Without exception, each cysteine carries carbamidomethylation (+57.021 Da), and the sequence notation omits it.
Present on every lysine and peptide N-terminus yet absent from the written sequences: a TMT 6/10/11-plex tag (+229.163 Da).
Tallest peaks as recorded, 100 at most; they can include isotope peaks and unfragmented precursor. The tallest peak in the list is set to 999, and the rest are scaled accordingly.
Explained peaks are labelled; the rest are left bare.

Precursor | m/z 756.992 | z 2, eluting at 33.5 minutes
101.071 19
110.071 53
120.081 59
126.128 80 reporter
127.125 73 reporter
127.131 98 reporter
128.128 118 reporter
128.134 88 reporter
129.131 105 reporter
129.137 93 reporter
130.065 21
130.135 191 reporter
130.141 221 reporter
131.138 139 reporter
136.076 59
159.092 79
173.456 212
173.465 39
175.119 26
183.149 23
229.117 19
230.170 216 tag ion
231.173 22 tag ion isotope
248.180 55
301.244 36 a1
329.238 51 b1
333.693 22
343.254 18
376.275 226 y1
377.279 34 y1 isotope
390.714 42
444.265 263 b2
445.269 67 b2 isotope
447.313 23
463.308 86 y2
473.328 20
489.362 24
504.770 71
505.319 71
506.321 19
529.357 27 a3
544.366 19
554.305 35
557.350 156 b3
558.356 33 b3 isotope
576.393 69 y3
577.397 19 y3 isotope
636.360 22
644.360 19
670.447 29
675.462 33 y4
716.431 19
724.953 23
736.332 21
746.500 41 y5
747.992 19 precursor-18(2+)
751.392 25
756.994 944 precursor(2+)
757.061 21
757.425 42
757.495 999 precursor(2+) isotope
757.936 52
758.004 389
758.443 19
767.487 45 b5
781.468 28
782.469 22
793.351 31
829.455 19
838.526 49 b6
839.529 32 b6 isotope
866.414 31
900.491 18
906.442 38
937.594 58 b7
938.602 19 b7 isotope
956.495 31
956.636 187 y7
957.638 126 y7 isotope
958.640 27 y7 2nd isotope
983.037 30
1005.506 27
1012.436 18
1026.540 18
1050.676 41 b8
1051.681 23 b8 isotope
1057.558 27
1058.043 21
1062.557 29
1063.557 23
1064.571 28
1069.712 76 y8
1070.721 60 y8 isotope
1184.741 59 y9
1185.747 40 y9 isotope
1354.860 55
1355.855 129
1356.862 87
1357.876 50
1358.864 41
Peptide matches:
  VDLPLAVLSK [99%]
Mods: only the fixed ones; Calculated mass: 1511.9693 Da; Backbone bonds with an ion: 8 of 9; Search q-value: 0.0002; Precursor neutral mass: 1511.969 Da

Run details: Species sampled: Homo sapiens. Conditions of this sample: material: sperm from semen; clinical group: normal. For digestion, trypsin was used. Instrument and fragmentation method: Orbitrap Fusion, HCD.